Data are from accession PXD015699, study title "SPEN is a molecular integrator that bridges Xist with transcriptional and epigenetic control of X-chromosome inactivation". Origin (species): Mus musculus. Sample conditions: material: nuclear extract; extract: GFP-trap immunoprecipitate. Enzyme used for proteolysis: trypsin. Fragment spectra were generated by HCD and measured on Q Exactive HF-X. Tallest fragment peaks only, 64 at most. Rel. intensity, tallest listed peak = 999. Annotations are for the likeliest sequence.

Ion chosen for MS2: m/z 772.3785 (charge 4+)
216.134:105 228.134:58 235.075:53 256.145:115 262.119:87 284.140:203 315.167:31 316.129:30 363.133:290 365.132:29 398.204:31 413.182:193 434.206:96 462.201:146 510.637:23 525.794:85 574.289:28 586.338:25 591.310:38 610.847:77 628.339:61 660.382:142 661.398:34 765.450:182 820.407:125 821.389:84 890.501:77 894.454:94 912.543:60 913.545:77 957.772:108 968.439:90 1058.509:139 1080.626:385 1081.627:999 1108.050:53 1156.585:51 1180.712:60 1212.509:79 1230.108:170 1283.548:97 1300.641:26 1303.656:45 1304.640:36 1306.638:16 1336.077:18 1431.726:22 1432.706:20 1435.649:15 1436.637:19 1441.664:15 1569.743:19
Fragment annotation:
y5	591.310
y8 +SVL	890.501
y10 +HE	1156.585
y11 +F	1303.656
y12 +Q	1431.726
y14++ +AH	820.407
y18++	1058.509
y19++ +V	1108.050
y21++ +PF	1230.108
b2 +SK	216.134
b11	1300.641
y5-NH3	574.289
Interpretation: SKPWEPFVAEEFAHQFHESVLQSTQK
Conf.: probable, 90%
PTMs: none | Monoisotopic mass: 3085.4934 Da | Intensity explained: 17% | Bond coverage: 11 of 25 | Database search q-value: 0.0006 | Source protein: Genetic suppressor element 1 (Gse1, Q3U3C9) | Location: 1010-1035 | Neutral mass: 3085.485 Da | Order taken from the database: S1-K2, P3-E5, P6-F7, A9-E11, A13-H14, H17-E18, S19-L21, Q22-K26